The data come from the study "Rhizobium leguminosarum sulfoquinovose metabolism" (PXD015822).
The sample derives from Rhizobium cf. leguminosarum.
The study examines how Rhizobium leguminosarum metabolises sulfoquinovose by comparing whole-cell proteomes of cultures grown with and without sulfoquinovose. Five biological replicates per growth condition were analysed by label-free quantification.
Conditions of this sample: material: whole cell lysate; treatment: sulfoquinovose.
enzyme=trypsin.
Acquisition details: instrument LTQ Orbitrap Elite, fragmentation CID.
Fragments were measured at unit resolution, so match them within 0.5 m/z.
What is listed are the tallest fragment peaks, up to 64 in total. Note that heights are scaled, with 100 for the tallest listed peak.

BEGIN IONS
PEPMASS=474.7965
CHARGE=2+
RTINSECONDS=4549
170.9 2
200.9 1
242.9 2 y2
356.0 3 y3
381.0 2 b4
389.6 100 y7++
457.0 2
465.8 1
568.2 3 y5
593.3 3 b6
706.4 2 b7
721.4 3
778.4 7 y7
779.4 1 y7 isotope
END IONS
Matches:
1) GLPIVLISH	0.95
Formula: C45H77N11O11
Theoretical neutral mass: 947.5804 Da
Precursor mass error: -2.1 ppm
Matched intensity: 93%
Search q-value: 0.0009
Order taken from the database: G1-L2, P3-I4, V5-L6, S8-H9